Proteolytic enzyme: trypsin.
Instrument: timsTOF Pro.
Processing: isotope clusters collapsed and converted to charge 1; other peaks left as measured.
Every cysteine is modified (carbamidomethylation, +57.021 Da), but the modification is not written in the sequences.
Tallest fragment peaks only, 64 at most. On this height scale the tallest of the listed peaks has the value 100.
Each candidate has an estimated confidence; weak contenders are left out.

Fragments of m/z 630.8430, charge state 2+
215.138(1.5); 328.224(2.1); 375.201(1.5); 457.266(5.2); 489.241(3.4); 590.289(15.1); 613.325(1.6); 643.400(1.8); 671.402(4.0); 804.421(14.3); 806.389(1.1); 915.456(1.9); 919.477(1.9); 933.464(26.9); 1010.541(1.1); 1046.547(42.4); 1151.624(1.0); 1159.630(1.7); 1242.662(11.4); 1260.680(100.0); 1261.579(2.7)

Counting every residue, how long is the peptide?
10 residues in total.

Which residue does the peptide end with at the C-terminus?
Arginine (R).

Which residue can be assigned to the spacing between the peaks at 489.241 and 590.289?
Gap 101.048: threonine (T), residue mass 101.048.

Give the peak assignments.
215.138: b2
328.224: b3
375.201: y3
457.266: b4
489.241: y4
590.289: y5
643.400: a5
671.402: b5
804.421: y6
915.456: y7-H2O
933.464: y7
1046.547: y8
1159.630: y9
1260.680: precursor

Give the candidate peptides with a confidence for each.
TLIEK(+86.04)TNAER
Probability correct: 90%

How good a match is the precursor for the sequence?
-0.5 ppm, based on a calculated m/z of 630.8433.

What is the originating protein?
Clusterin (Clu, Q06890), residues 57 to 66.

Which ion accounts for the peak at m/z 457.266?
Peak m/z 457.266 -> b4: the first 4 residues (TLIE), charge 1+.

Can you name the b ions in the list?
b2, b3, b4 and b5.